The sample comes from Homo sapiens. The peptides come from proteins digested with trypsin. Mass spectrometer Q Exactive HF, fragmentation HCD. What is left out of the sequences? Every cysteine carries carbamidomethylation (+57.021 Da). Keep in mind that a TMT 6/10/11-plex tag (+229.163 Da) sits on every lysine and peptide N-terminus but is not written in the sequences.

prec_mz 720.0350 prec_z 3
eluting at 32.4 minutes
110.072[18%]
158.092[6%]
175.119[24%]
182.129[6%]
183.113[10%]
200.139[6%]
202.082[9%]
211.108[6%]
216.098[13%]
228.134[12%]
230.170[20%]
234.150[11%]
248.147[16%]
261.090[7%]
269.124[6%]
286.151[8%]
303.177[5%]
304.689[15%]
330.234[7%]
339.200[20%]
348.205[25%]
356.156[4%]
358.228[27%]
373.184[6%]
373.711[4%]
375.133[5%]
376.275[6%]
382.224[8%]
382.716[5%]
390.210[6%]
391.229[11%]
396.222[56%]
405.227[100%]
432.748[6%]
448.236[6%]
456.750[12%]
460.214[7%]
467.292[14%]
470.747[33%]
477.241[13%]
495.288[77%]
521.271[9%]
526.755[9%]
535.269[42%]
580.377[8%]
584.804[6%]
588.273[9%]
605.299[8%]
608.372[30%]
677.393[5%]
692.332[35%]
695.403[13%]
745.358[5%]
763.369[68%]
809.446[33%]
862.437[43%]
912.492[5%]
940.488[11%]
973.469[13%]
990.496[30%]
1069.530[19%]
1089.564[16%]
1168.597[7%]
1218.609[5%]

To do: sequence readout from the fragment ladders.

With a charge of 3+, the precursor at m/z 720.0350 amounts to 2157.083 Da as a neutral molecule.

y series, C-terminal end first, starting from the mass of water plus a proton (19.018):
y1 175.119: +156.101 = R
y2 303.177: +128.058 = Q
y3 390.210: +87.033 = S
y4 477.241: +87.031 = S
y5 605.299: +128.058 = Q
y6 692.332: +87.033 = S
y7 763.369: +71.037 = A
y8 862.437: +99.068 = V
y9 990.496: +128.059 = Q
y10 1089.564: +99.068 = V
y11 1218.609: +129.045 = E
Taking the last y ion from MH+ leaves 939.48 = a stretch of undetermined residues

b series | from N-terminus | start H+ (1.007):
b1 358.228: +357.221 = Q with the terminal +229.16
b2 495.288: +137.060 = H
b3 608.372: +113.084 = L/I
b4 695.403: +87.031 = S
b5 809.446: +114.043 = N
b6 940.488: +131.042 = M
b7 1069.530: +129.042 = E
b8 1168.597: +99.067 = V

Calculated mass 2157.080 Da; matched peptide QHLSNMEVQVASQSSQR. The steps do not tell L from I, so the letters chosen there are not shown by the ladders.

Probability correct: 0.99
Assigned peaks:
405.227 b5++
495.288 b2
763.369 y7
396.222 b5-H2O++
862.437 y8
535.269 b7++
692.332 y6
809.446 b5
470.747 b6++
990.496 y9
608.372 b3
358.228 b1
348.205 b4++
175.119 y1
230.170 tag ion
339.200 b4-H2O++
1069.530 b7
110.072 Imm-H
1089.564 y10
248.147 b2++
304.689 b3++
467.292 a2
973.469 y9-NH3
695.403 b4
216.098 internal SQ
477.241 y4
228.134 internal VQ
940.488 b6
526.755 b7-NH3++
202.082 internal SN
588.273 y5-NH3
580.377 a3
286.151 y2-NH3
605.299 y5
1168.597 b8
261.090 internal ME
460.214 y4-NH3
330.234 a1
158.092 y1-NH3
390.210 y3
373.184 y3-NH3
584.804 b8++
200.139 internal VQ-CO
677.393 b4-H2O
912.492 a6
1218.609 y11
745.358 y7-H2O
303.177 y2
375.133 internal NME